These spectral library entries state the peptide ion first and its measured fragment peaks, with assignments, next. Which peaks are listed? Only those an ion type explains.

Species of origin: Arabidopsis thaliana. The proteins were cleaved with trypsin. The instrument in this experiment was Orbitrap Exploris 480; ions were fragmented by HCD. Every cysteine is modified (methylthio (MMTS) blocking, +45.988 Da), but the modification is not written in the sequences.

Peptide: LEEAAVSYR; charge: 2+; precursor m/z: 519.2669
795.401; 100 y_7
215.140; 65 a_2
243.135; 46 b_2
666.359; 44 y_6
595.321; 35 y_5
924.445; 30 y_8
425.215; 25 y_3
524.284; 24 y_4
175.119; 9 y_1
777.390; 9 y_7-H2O
372.177; 7 b_3
906.433; 7 y_8-H2O
312.120; 5 int(EEA-H2O)
408.189; 5 y_3-NH3
136.076; 4 Imm-Y
259.093; 4 int(EE)
330.130; 4 int(EEA)
338.183; 4 y_2
272.124; 3 int(EAA)
321.156; 3 y_2-NH3
201.088; 3 int(EA)
241.082; 3 int(EE-H2O)
173.093; 2 int(EA-CO)
251.103; 2 int(SY)
231.098; 2 int(EE-CO)
143.118; 2 int(AV-CO)
158.093; 2 y_1-NH3
401.168; 2 int(EEAA)
443.215; 1 b_4
507.258; 1 y_4-NH3
183.077; 1 int(EA-H2O)
223.109; 1 int(SY-CO)
344.183; 1 a_3
171.113; 1 int(AV)
371.193; 1 int(EAAV)
354.167; 1 b_3-H2O
Reliability: 0.99

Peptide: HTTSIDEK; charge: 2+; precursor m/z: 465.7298
129.103; 100 y_1-H2O
258.146; 69 y_2-H2O
276.156; 60 y_2
239.115; 50 b_2
147.113; 45 y_1
637.295; 41 b_6-H2O
793.396; 39 y_7
655.306; 35 b_6
456.726; 34 parent-H2O(2+)
130.087; 34 y_1-NH3
692.347; 25 y_6
391.183; 22 y_3
211.119; 15 a_2
766.341; 12 b_7-H2O
427.196; 10 b_4
591.300; 10 y_5
522.268; 10 b_5-H2O
221.105; 9 b_2-H2O
784.346; 8 b_7
316.151; 8 int(SID)
409.184; 7 b_4-H2O
504.265; 7 y_4
245.078; 6 int(DE)
540.278; 5 b_5
775.387; 5 y_7-H2O
417.199; 5 int(TSID)
373.172; 4 y_3-H2O
Reliability: 0.99

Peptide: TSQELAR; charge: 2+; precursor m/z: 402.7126
616.342; 100 y_5
175.120; 93 y_1
488.284; 69 y_4
161.092; 68 a_2
703.376; 49 y_6
599.314; 44 y_5-NH3
359.242; 39 y_3
189.088; 32 b_2
299.669; 31 y_5-H2O(2+)
246.156; 25 y_2
216.098; 16 int(SQ)
198.087; 14 int(SQ-H2O)
470.273; 13 y_4-H2O
229.130; 13 y_2-NH3
158.093; 12 y_1-NH3
171.076; 12 b_2-H2O
343.679; 11 y_6-NH3(2+)
598.331; 10 y_5-H2O
Reliability: 0.99

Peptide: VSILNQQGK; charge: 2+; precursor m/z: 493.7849
147.113; 100 y_1
129.103; 77 y_1-H2O
130.087; 62 y_1-NH3
687.381; 47 y_6
574.296; 35 y_5
887.497; 30 y_8
800.467; 21 y_7
187.108; 19 b_2
159.113; 15 a_2
282.182; 15 b_3-H2O
186.124; 10 y_2-H2O
557.265; 10 y_5-NH3
443.225; 8 y_4-NH3
332.194; 8 y_3
460.253; 6 y_4
315.168; 6 y_3-NH3
169.098; 5 b_2-H2O
Reliability: 0.99

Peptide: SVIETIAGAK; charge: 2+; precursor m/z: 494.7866
159.113; 100 a_2
802.469; 59 y_8
689.384; 39 y_7
187.108; 31 b_2
560.342; 30 y_6
129.103; 24 y_1-H2O
147.113; 23 y_1
346.209; 17 y_4
130.087; 17 y_1-NH3
275.172; 13 y_3
671.374; 9 y_7-H2O
459.294; 7 y_5
344.182; 6 int(IET)
326.172; 5 int(IET-H2O)
230.151; 4 y_5(2+)
Reliability: 0.99

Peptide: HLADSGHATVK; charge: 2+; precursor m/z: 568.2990
885.444; 100 y_9
223.156; 94 a_2
251.151; 86 b_2
436.705; 49 b_9-H2O(2+)
998.530; 33 y_10
445.710; 30 b_9(2+)
359.668; 22 b_7(2+)
699.381; 19 y_7
395.187; 19 b_8(2+)
814.408; 17 y_8
147.113; 14 y_1
867.431; 12 y_9-H2O
418.268; 10 y_4
129.103; 9 y_1-H2O
559.294; 9 parent-H2O(2+)
718.329; 9 b_7
347.230; 9 y_3
581.270; 9 b_6
304.178; 8 b_3-H2O
246.182; 7 y_2
486.239; 7 b_10-H2O(2+)
130.087; 7 y_1-NH3
499.768; 7 y_10(2+)
322.189; 6 b_3
789.370; 6 b_8
553.273; 5 a_6
612.349; 4 y_6
555.326; 4 y_5
761.375; 4 a_8
980.517; 3 y_10-H2O
890.411; 3 b_9
872.399; 3 b_9-H2O
690.335; 3 a_7
Reliability: 0.99